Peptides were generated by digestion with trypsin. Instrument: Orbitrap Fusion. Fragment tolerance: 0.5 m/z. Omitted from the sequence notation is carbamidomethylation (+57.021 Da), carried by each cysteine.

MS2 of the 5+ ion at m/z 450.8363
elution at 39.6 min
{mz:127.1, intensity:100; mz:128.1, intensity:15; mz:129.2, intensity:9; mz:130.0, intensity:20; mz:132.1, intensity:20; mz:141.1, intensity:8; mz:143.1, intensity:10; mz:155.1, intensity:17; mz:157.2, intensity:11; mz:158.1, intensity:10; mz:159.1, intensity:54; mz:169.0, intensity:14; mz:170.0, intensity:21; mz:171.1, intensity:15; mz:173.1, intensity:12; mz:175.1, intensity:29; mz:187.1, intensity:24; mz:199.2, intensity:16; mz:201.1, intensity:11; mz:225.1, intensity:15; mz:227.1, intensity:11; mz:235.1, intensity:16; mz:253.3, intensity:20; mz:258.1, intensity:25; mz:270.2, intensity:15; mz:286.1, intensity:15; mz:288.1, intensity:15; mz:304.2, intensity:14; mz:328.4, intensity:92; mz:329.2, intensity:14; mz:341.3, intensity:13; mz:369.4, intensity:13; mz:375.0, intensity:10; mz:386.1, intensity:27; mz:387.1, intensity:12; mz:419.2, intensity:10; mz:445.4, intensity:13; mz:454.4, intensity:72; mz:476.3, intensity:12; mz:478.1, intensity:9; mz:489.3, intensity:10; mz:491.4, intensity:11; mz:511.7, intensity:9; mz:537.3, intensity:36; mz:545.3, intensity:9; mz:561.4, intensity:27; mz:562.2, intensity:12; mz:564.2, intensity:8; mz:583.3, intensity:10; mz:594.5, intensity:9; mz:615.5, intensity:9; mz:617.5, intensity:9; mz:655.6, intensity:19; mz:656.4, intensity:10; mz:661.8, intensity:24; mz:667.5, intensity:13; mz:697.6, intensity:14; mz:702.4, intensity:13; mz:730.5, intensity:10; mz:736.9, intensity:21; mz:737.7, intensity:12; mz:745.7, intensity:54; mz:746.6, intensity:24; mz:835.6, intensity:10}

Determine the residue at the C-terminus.
R, arginine.

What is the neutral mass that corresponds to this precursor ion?
In daltons, 2249.145, from (m/z − 1.00728) × 5.

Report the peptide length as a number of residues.
Its length is 21 residues.

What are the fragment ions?
175.1 [y1 +R], 386.1 [y4 +PGG], 328.4 [y6 2+ +LR], 454.4 [y8 2+ +HD], 561.4 [y10 2+ +VD], 745.7 [y14 2+], 286.1 [b2 +VW], 537.3 [b5 +GPP], 258.1 [a2], 159.1 [immonium W]

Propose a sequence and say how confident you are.
VWGPPSHPATVVDHDLRPGGR
Match confidence: near certain
Lower-ranked matches: none

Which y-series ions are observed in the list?
y1, y4, y6, y8, y10 and y14.

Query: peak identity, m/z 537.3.
The peak at m/z 537.3 is the ion b5, which here means the first 5 residues (VWGPP), charge 1+.